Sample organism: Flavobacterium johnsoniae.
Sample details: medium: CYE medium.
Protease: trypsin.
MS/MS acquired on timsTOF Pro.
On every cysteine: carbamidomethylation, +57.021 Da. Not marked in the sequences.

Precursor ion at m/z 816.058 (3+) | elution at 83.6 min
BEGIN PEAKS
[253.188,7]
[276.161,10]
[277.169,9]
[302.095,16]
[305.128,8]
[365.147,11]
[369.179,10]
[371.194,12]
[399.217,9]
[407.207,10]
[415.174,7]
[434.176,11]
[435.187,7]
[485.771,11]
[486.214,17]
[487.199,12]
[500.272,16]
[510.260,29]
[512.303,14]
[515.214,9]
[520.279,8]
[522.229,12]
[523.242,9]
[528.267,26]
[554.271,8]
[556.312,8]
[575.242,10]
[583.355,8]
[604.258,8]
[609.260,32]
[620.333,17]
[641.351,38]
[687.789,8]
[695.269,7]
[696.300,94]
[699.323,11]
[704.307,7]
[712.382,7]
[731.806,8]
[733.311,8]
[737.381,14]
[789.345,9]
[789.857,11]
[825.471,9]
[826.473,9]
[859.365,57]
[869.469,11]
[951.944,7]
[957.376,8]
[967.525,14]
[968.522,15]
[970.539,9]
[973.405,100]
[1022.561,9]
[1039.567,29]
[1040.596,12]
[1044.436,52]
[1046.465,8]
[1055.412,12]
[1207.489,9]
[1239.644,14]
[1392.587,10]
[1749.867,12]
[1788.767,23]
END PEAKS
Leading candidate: EGDLLLLDVAAEYANYSSDMTR [0.98]
Calculated mass: 2445.1370 Da | Matched intensity: 63% | Backbone bonds with an ion: 14 of 21 | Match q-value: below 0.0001 | Source protein: Xaa-Pro aminopeptidase (SAMN05444388_109128, A0A1M5S5B0) | Organism: Flavobacterium johnsoniae | Neutral mass: 2445.152 Da | Stretches of unproven order: E1-D3, L7-D8, A11-E12, M20-R22
Identified fragments: 407.207 (y3), 522.229 (y4), 609.260 (y5), 696.300 (y6), 859.365 (y7), 973.405 (y8), 487.199 (y8^2+), 1044.436 (y9), 1207.489 (y10), 604.258 (y10^2+), 704.307 (y12^2+), 789.345 (y14^2+), 302.095 (b3), 528.267 (b5), 641.351 (b6), 869.469 (b8), 968.522 (b9), 1039.567 (b10), 1239.644 (b12), 1788.767 (y16-17), 510.260 (b5-18), 500.272 (a5), 365.147 (internal-NYS), 371.194 (internal-VAAE), 435.187 (internal-AAEY)